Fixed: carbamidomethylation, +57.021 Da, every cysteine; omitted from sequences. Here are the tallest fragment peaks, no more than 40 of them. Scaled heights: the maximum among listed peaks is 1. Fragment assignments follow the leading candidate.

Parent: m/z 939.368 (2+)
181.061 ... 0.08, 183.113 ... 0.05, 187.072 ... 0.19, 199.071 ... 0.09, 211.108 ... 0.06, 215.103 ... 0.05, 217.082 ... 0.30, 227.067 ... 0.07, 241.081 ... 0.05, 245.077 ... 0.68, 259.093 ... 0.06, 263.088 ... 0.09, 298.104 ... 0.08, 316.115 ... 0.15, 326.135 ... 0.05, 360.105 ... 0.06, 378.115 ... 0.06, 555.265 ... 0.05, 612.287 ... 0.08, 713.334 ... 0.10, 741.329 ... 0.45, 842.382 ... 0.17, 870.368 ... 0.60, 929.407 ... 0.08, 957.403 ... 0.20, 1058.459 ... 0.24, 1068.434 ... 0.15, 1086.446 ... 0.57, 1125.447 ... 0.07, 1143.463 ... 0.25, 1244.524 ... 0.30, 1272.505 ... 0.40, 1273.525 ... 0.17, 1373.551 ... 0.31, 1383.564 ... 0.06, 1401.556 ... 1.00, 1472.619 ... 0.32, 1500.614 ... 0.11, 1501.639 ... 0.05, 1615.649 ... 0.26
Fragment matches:
- b15, 1401.56
- y2-H2O, 245.08
- b10, 870.37
- b12, 1086.45
- b9, 741.33
- b14, 1272.51
- a16, 1472.62
- a15, 1373.55
- int. ES, 217.08
- b17, 1615.65
- b13, 1143.46
- b11, 957.40
- int. GE, 187.07
- a10, 842.38
- int. GEE, 316.12
- b12-H2O, 1068.43
- b16, 1500.61
- a9, 713.33
- int. ES-H2O, 199.07
- y2, 263.09
- a11, 929.41
- b8, 612.29
- int. GEE-H2O, 298.10
- b13-H2O, 1125.45
- y3-H2O, 360.11
- int. EE, 259.09
- y3, 378.12
- int. VD, 215.10
- int. EE-H2O, 241.08
- b7, 555.27
Leading candidate: (+26)-RGGGSGGGEESEGEEVDED - 0.80; else none of these - 0.20
Measured neutral mass: 1876.721 Da

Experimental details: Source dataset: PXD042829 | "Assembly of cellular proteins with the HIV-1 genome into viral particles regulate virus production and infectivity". In terms of species, the sample is from Homo sapiens. Sample details: strain: Jurkat Flp-In T-REx; material: GFP-trap immunoprecipitate from cell lysate. Digestion protease: trypsin. Acquired on Q Exactive. Note that fragments of known charge are reported as if singly charged.